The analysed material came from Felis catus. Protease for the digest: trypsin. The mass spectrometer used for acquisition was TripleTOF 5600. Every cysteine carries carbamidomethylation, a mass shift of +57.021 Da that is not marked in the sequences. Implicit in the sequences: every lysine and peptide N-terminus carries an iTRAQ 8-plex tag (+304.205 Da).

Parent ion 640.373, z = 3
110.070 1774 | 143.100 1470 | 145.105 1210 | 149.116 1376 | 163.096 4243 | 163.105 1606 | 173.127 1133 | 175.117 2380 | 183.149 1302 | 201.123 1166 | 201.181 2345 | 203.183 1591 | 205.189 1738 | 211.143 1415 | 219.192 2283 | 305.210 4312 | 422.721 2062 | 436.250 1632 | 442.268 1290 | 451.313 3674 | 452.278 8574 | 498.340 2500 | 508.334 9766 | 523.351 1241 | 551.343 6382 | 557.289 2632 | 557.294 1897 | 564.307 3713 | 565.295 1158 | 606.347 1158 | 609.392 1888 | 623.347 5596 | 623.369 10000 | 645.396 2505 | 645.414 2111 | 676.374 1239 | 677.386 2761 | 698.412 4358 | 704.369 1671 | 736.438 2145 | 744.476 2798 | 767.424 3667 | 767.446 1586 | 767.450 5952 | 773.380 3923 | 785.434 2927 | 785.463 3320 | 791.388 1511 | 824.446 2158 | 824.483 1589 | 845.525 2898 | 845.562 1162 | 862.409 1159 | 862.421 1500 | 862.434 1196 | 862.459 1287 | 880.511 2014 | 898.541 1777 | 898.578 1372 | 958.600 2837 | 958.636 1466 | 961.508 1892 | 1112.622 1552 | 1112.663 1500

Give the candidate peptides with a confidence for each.
* HDFSAVLTVFPILR (99%)

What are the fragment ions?
305.210 (tag ion); 773.380 (b4-H2O); 845.525 (y7); 958.600 (y8); 744.476 (y6); 498.340 (y4); 175.117 (y1); 645.414 (y5); 422.721 (b5-H2O^2); 557.294 (b2); 961.508 (b6); 110.070 (imm. H); 704.369 (b3); 791.388 (b4); 442.268 (b1); 676.374 (a3); 862.434 (b5)

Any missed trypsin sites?
Count: 0.

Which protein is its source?
Exocyst complex component 7 (EXOC7, A0ABI7XY91), residues 436 to 449.

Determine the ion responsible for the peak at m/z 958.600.
Ion y8 is the peak at m/z 958.600: the last 8 residues (LTVFPILR), charge 1+.

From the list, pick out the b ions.
b1, b2, b3, b4, b5 and b6.